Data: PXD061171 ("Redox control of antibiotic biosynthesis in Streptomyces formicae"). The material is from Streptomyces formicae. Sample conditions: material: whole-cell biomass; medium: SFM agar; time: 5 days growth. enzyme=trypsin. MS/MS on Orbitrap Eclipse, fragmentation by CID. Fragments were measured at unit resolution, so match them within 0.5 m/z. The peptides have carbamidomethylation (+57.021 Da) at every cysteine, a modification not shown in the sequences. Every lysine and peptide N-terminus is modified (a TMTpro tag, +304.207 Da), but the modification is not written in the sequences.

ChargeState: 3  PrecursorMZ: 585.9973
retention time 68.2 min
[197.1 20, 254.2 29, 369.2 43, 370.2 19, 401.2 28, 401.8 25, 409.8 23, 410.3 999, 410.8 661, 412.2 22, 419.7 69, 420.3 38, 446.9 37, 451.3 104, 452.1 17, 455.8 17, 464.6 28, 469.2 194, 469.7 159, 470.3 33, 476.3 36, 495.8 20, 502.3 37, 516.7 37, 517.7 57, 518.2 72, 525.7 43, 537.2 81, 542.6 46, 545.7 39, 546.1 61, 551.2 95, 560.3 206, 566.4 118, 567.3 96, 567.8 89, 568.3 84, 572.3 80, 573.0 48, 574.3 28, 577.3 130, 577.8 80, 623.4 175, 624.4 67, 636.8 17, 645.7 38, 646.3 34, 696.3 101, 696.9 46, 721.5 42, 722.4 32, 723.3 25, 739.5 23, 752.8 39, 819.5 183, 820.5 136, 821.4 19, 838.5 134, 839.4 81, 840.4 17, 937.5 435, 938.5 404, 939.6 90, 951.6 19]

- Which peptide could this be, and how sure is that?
  FAAEDVPVGDK
P(correct): 99%

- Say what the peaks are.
  410.3 = y5 2+; 419.7 = b5 2+; 451.3 = y1; 469.2 = b6 2+; 566.4 = y2; 567.8 = b8 2+; 623.4 = y3; 624.4 = y3 isotope; 819.5 = y5; 838.5 = b5; 839.4 = b5 isotope; 937.5 = b6

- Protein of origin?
  Putative cytochrome P450 hydroxylase (KY5_3596, A0A291QAY8), residues 290 to 300.

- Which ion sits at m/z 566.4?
  At m/z 566.4 the ion is y2, which denotes the last 2 residues (DK), charge 1+.

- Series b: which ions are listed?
  b5, b6 and b8.